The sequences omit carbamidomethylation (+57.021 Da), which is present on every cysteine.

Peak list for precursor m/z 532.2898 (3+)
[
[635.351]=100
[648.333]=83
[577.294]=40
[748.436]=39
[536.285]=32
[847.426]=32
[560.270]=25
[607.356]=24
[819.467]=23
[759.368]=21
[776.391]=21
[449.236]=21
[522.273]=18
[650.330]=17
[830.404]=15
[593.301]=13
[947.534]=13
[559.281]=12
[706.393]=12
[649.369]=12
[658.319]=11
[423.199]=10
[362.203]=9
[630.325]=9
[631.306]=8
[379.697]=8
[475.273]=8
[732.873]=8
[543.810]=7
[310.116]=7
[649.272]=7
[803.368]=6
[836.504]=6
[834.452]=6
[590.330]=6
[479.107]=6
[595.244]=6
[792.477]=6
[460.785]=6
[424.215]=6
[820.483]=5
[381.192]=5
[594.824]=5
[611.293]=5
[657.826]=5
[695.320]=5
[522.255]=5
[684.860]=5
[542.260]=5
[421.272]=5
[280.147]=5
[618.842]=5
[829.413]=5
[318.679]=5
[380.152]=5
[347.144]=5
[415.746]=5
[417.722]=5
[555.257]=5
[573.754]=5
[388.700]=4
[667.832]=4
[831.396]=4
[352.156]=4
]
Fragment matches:
362.203,y4
449.236,y5
577.294,y6
648.333,y7
776.391,y8
388.700,y8++
847.426,y9
424.215,y9++
536.285,b5
635.351,b6
748.436,b7
819.467,b8
947.534,b9
559.281,y6-H2O
560.270,y6-NH3
280.147,y6-H2O++
630.325,y7-H2O
631.306,y7-NH3
759.368,y8-NH3
379.697,y8-H2O++
829.413,y9-H2O
830.404,y9-NH3
732.873,y15-NH3++
607.356,a6
310.116,internal-GHD
423.199,internal-LGHD
Proposed sequence: ILGHDVIAQAQSGTGK
Est. probability: 99%
Intensity explained: 69%
Bond coverage: 8 of 15
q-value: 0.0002
Measured neutral mass: 1593.848 Da
Cleavage: one end was not made by the enzyme

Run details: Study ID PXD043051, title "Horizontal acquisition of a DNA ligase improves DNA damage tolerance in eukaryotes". The sample originates from Adineta vaga. Sample details: material: whole animal soluble protein extract. Proteins were subjected to digestion with trypsin. Acquisition was done on timsTOF Pro.